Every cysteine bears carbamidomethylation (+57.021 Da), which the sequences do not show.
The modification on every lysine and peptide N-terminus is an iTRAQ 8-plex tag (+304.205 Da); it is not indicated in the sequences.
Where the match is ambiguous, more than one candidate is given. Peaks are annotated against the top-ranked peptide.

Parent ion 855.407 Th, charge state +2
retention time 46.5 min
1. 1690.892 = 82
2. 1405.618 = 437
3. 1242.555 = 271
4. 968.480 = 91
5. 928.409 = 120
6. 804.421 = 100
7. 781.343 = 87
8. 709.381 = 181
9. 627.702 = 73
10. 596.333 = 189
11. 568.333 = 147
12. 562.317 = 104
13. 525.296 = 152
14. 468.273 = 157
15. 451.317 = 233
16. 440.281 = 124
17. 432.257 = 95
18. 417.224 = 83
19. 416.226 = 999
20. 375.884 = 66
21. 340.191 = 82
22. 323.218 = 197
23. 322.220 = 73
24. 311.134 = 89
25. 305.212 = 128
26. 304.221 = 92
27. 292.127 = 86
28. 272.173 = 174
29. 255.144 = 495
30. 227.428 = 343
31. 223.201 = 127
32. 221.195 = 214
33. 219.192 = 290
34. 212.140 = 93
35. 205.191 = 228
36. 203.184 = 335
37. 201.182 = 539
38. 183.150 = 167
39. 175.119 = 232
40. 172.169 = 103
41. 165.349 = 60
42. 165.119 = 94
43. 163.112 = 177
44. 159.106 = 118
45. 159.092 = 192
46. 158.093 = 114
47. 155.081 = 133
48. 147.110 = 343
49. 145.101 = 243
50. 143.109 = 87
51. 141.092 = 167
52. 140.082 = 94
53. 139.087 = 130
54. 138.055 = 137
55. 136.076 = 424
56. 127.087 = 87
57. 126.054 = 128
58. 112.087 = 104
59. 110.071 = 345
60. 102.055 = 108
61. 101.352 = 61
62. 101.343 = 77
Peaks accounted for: imm. R-NH3 at 112.087; imm. Y at 136.076; y1-NH3 at 158.093; imm. W at 159.092; y1 at 175.119; y2-NH3 at 255.144; y2 at 272.173; intact tag at 305.212; y4 at 416.226; a1 at 440.281; b1 at 468.273; b2 at 525.296; a3 at 568.333; b3 at 596.333; y7 at 781.343; y8 at 928.409; y11 at 1242.555
Best candidate: YGAWFSYDGSPR
Assignment confidence: very high, 99%
Mods: only the fixed ones | Explained intensity: 36% | Backbone bonds with an ion: 8 of 11 | Order not fixed by the main ion series: S6-D8, G9-S10

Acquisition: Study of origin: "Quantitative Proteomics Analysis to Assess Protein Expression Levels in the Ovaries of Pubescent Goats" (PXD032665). Organism of origin: Capra hircus. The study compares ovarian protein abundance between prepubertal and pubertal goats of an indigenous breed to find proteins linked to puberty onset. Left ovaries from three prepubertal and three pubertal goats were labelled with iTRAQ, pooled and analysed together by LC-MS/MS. The sample: strain: Anhui white goat; material: ovary; itraq mix: prepubertal and pubertal ovaries. Digested with trypsin. Spectra were acquired on Q Exactive HF.